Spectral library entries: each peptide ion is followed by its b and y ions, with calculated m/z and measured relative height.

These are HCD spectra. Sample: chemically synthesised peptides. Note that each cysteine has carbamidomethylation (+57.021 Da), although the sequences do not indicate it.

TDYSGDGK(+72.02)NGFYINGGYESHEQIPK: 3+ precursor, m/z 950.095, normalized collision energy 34
[147.11, 165] (y1)
[217.08, 96] (b2)
[357.25, 117] (y3)
[524.20, 1000] (b5)
[594.29, 153] (y10^2)
[919.94, 286] (y16^2)
[1049.44, 101] (b19^2)
[1117.97, 210] (b20^2)

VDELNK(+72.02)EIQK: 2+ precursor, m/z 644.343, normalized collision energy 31
[147.11, 455] (y1)
[215.10, 1000] (b2)
[275.17, 293] (y2)
[344.15, 651] (b3)
[386.20, 5] (b6^2)
[388.26, 267] (y3)
[416.23, 19] (y6^2)
[457.23, 47] (b4)
[472.77, 44] (y7^2)
[517.30, 265] (y4)
[571.27, 99] (b5)
[594.81, 2] (y9^2)
[717.41, 309] (y5)
[771.39, 35] (b6)
[831.46, 693] (y6)
[900.43, 17] (b7)
[944.54, 389] (y7)
[1013.51, 6] (b8)
[1073.58, 266] (y8)
[1188.61, 241] (y9)

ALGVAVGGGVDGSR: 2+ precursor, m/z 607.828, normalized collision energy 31
[175.12, 1000] (y1)
[185.13, 272] (b2)
[242.15, 604] (b3)
[262.15, 42] (y2)
[319.17, 339] (y3)
[324.16, 40] (y7^2)
[341.22, 757] (b4)
[402.20, 16] (y9^2)
[412.26, 157] (b5)
[511.32, 50] (b6)
[572.31, 99] (y13^2)
[625.37, 4] (b8)
[647.31, 188] (y7)
[704.33, 913] (y8)
[781.46, 4] (b10)
[803.40, 389] (y9)
[896.48, 13] (b11)
[953.51, 27] (b12)
[973.51, 25] (y11)
[1030.53, 195] (y12)

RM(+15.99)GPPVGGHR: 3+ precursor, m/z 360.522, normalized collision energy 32
[156.59, 22] (y2^2)
[175.12, 360] (y1)
[181.09, 234] (b3^2)
[213.61, 98] (y4^2)
[229.61, 260] (b4^2)
[278.14, 133] (b5^2)
[304.14, 50] (b2)
[311.67, 52] (y6^2)
[312.18, 86] (y2)
[360.20, 637] (y7^2)
[361.17, 754] (b3)
[369.20, 42] (y3)
[426.22, 1000] (y4)
[458.22, 213] (b4)
[525.29, 386] (y5)
[622.34, 343] (y6)

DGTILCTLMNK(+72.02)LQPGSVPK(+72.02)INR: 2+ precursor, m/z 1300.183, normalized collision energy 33
[175.12, 52] (y1)
[274.10, 70] (b3)
[289.16, 67] (y2)
[387.19, 45] (b4)
[402.25, 29] (y3)
[500.27, 42] (b5)
[602.36, 9] (y4)
[699.41, 483] (y5)
[798.48, 58] (y6)
[885.52, 30] (y7)
[942.54, 39] (y8)
[1039.59, 1000] (y9)
[1167.65, 230] (y10)
[1280.73, 174] (y11)
[1480.85, 59] (y12)
[1594.89, 103] (y13)
[1725.93, 73] (y14)
[1839.02, 31] (y15)
[1940.06, 20] (y16)

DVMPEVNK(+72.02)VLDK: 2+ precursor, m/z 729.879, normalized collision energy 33
[147.11, 77] (y1)
[215.10, 604] (b2)
[262.14, 108] (y2)
[346.14, 29] (b3)
[375.22, 111] (y3)
[474.29, 68] (y4)
[557.31, 849] (y9^2)
[572.24, 6] (b5)
[622.83, 77] (y10^2)
[674.41, 66] (y5)
[788.45, 230] (y6)
[887.52, 319] (y7)
[1016.56, 224] (y8)
[1113.61, 1000] (y9)
[1244.66, 90] (y10)

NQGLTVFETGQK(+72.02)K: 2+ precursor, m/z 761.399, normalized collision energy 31
[147.11, 151] (y1)
[243.11, 1000] (b2)
[300.13, 674] (b3)
[347.23, 228] (y2)
[413.21, 158] (b4)
[475.29, 73] (y3)
[504.77, 11] (y8^2)
[514.26, 70] (b5)
[532.31, 252] (y4)
[555.30, 4] (y9^2)
[613.33, 46] (b6)
[633.36, 352] (y5)
[640.35, 11] (y11^2)
[704.38, 36] (y12^2)
[760.40, 131] (b7)
[909.47, 778] (y7)
[1008.54, 392] (y8)
[1109.58, 577] (y9)
[1222.67, 75] (y10)
[1279.69, 416] (y11)

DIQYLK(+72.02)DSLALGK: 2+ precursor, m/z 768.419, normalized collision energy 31
[147.11, 411] (y1)
[204.13, 715] (y2)
[229.12, 638] (b2)
[317.22, 336] (y3)
[357.18, 1000] (b3)
[388.26, 187] (y4)
[452.26, 102] (y8^2)
[501.34, 74] (y5)
[508.80, 131] (y9^2)
[520.24, 423] (b4)
[588.37, 250] (y6)
[633.32, 49] (b5)
[703.40, 417] (y7)
[833.44, 60] (b6)
[903.51, 736] (y8)
[948.47, 9] (b7)
[1016.60, 508] (y9)
[1179.66, 785] (y10)
[1307.72, 233] (y11)

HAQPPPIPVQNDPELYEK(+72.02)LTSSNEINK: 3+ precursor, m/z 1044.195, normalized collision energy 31
[147.11, 202] (y1)
[209.10, 196] (b2)
[261.16, 606] (y2)
[266.14, 123] (b5^2)
[337.16, 326] (b3)
[374.24, 331] (y3)
[419.73, 12] (b8^2)
[434.21, 72] (b4)
[503.28, 115] (y4)
[603.32, 167] (y10^2)
[617.33, 99] (y5)
[704.36, 207] (y6)
[741.40, 1000] (b7)
[749.38, 17] (y12^2)
[791.39, 390] (y7)
[817.42, 59] (b15^2)
[892.44, 485] (y8)
[898.95, 27] (b16^2)
[918.96, 13] (y15^2)
[937.53, 133] (b9)
[963.47, 13] (b17^2)
[1005.52, 179] (y9)
[1065.58, 109] (b10)
[1097.53, 12] (y18^2)
[1179.63, 63] (b11)
[1195.59, 20] (y20^2)
[1205.64, 197] (y10)
[1294.65, 80] (b12)
[1334.68, 158] (y11)
[1435.71, 31] (b25^2)
[1461.74, 118] (y25^2)
[1492.74, 6] (b26^2)
[1520.75, 25] (b14)
[1610.83, 21] (y13)
[1633.83, 79] (b15)
[1836.92, 42] (y15)

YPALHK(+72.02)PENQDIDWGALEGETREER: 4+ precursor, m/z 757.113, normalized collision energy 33
[175.12, 156] (y1)
[261.12, 65] (b2)
[304.16, 180] (y2)
[332.16, 36] (b3)
[345.68, 51] (y5^2)
[391.71, 23] (b6^2)
[433.20, 19] (y3)
[438.71, 124] (y7^2)
[445.24, 16] (b4)
[478.23, 7] (y12^3)
[503.23, 35] (y8^2)
[504.76, 31] (b8^2)
[559.78, 69] (y9^2)
[561.78, 88] (b9^2)
[582.30, 78] (b5)
[595.29, 104] (y10^2)
[623.80, 590] (y11^2)
[625.81, 54] (b10^2)
[635.30, 9] (y16^3)
[673.31, 24] (y17^3)
[674.33, 24] (b17^3)
[683.33, 170] (b11^2)
[690.35, 41] (y5)
[716.84, 1000] (y12^2)
[717.34, 640] (b18^3)
[748.68, 39] (y19^3)
[774.36, 798] (y13^2)
[782.42, 280] (b6)
[797.38, 13] (b13^2)
[815.38, 18] (y20^3)
[830.90, 391] (y14^2)
[861.07, 16] (y21^3)
[876.42, 36] (y7)
[888.41, 344] (y15^2)
[922.44, 30] (y23^3)
[952.44, 81] (y16^2)
[954.79, 41] (y24^3)
[1008.51, 67] (b8)
[1009.46, 93] (y17^2)
[1073.99, 36] (y18^2)
[1075.51, 10] (b18^2)
[1122.51, 218] (y19^2)
[1189.58, 9] (y10)
[1222.57, 56] (y20^2)
[1250.62, 11] (b10)
[1291.10, 9] (y21^2)
[1365.64, 60] (b11)
[1431.69, 10] (y24^2)
[1432.68, 28] (y12)
[1593.75, 21] (b13)